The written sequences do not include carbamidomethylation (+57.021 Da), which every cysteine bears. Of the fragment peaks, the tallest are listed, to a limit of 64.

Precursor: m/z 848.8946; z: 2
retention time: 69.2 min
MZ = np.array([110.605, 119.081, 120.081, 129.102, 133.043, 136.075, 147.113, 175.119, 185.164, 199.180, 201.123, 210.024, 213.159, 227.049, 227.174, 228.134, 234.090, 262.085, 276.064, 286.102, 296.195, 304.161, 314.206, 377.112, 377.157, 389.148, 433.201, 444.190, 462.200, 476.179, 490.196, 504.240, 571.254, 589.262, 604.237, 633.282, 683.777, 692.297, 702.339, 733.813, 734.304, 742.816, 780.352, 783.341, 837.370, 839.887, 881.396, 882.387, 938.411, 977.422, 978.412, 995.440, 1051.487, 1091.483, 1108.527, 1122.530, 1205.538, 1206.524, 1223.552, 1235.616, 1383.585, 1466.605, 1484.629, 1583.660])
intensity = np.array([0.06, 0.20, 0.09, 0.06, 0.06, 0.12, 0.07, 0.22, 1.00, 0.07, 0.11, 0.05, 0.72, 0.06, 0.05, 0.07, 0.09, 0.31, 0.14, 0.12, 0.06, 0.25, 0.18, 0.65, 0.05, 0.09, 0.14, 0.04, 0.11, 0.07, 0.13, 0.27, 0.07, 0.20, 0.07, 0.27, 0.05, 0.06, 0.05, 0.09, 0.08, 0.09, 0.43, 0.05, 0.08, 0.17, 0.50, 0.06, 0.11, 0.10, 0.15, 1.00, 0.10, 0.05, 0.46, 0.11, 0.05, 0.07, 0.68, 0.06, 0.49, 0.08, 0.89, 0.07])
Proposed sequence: IVTCDINTFEAEER
Posterior probability: 99%
Modified residues: only the fixed ones | Elemental formula: C71H113N19O27S | Theoretical neutral mass: 1695.7774 Da | Precursor mass error: -1.6 ppm | Matched intensity: 86% | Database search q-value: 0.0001 | Source protein: (S)-coclaurine N-methyltransferase (AXG93_4461s1590, A0A176WPY3) | Species: Marchantia polymorpha | Precursor neutral mass: 1695.775 Da
Explained peaks:
m/z 120.081: Imm-F
m/z 133.043: Imm-C(cam)
m/z 175.119: y1
m/z 185.164: a2
m/z 201.123: int. VT
m/z 213.159: b2
m/z 228.134: int. IN
m/z 234.090: int. TC-CO
m/z 262.085: int. TC
m/z 276.064: int. CD
m/z 296.195: b3-H2O
m/z 304.161: y2
m/z 314.206: b3
m/z 377.112: int. TCD
m/z 389.148: int. CDI
m/z 433.201: y3
m/z 476.179: int. VTCD
m/z 490.196: int. TCDI
m/z 504.240: y4
m/z 571.254: b5-H2O
m/z 589.262: b5
m/z 633.282: y5
m/z 683.777: y11-NH3^2
m/z 692.297: y11^2
m/z 702.339: b6
m/z 733.813: y12-H2O^2
m/z 734.304: y12-NH3^2
m/z 742.816: y12^2
m/z 780.352: y6
m/z 783.341: y13-H2O^2
m/z 839.887: parent-H2O^2
m/z 881.396: y7
m/z 977.422: y8-H2O
m/z 978.412: y8-NH3
m/z 995.440: y8
m/z 1108.527: y9
m/z 1205.538: y10-H2O
m/z 1206.524: y10-NH3
m/z 1223.552: y10
m/z 1383.585: y11
m/z 1466.605: y12-H2O
m/z 1484.629: y12

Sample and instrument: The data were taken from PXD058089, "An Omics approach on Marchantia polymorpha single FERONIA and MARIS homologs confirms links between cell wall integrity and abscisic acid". organism=Marchantia polymorpha. Recorded for this sample: run type: fraction series; material: thallus with rhizoids; pooled conditions: Tak-1, Tak-2, Mpfer-1, Mpmri-1; extract: strong cation exchange fractionation; fraction: SCX fraction 5. Protein cleavage by trypsin. Fragmentation by HCD; spectra measured on Q Exactive Plus.